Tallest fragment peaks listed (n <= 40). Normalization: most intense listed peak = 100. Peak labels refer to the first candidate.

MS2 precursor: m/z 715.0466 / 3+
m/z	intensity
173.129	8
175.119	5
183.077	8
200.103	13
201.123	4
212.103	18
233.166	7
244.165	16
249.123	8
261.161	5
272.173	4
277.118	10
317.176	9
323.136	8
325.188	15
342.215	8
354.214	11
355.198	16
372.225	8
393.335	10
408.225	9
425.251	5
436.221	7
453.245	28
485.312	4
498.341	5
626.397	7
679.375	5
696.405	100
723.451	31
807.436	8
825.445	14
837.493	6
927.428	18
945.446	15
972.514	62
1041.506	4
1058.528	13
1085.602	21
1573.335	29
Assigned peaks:
| m/z | ion |
|---|---|
| 173.129 | internal-SL-CO |
| 183.077 | b2-NH3 |
| 200.103 | b2 |
| 201.123 | internal-SL |
| 212.103 | internal-PN |
| 233.166 | internal-IF-CO |
| 244.165 | y2 |
| 249.123 | internal-FE-CO |
| 261.161 | internal-IF |
| 277.118 | internal-FE |
| 325.188 | internal-PNI |
| 354.214 | y3-H2O |
| 355.198 | y3-NH3 |
| 372.225 | y3 |
| 453.245 | internal-PNIQ |
| 485.312 | y4 |
| 679.375 | y6-NH3 |
| 696.405 | y6 |
| 807.436 | y7-H2O |
| 825.445 | y7 |
| 927.428 | b9-H2O |
| 945.446 | b9 |
| 972.514 | y8 |
| 1041.506 | b10-NH3 |
| 1058.528 | b10 |
| 1085.602 | y9 |
Best hit: AQWNSLTSGIIFEPNIQPK
Reliability: very strong, 99%
Modifications: none
Mass error: +3.3 ppm
Cleavages seen: 9 of 18
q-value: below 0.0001
Taxon: Schistosoma mansoni

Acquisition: Derived from Schistosoma mansoni. Conditions of this sample: material: esophageal fragment; time: adult, 45 days after mouse infection. The protease used was trypsin.